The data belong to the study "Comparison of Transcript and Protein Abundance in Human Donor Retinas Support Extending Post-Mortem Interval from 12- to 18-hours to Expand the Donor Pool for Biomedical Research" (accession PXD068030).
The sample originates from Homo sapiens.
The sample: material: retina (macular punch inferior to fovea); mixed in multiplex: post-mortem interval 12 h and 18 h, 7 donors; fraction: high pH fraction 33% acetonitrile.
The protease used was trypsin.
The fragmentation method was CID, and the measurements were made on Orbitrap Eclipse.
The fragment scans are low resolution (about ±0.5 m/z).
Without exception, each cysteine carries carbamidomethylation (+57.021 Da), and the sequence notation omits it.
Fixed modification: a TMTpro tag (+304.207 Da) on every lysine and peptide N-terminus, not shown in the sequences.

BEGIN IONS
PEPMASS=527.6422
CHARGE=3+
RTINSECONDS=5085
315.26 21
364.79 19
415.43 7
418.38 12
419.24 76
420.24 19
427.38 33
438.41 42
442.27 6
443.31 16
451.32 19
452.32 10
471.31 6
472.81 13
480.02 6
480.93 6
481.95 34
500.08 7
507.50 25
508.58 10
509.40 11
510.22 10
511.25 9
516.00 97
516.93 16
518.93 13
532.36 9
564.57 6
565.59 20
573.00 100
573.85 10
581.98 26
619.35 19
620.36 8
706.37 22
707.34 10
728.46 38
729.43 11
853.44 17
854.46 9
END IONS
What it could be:
1. NLPVFSSLPFR	99%
PTMs: only the fixed ones
Error: +0.0 ppm
Intensity explained: 57%
Protein match: Photoreceptor-specific nuclear receptor (NR2E3, Q9Y5X4)
Neutral mass: 1579.905 Da
Residues whose order the peaks leave open: N1-V4, S7-R11
Ions assigned:
619.35 → y5
706.37 → y6
853.44 → y7
427.38 → y7 2+
728.46 → b4
438.41 → b5 2+
481.95 → b6 2+
418.38 → y7-H2O 2+
472.81 → b6-H2O 2+
419.24 → y3 or b1
532.36 → y4 or b2
573.00 → b8-H2O 2+ or y10-H2O 2+
581.98 → y10 2+ or b8 2+
620.36 → y5 isotope
707.34 → y6 isotope
729.43 → b4 isotope
854.46 → y7 isotope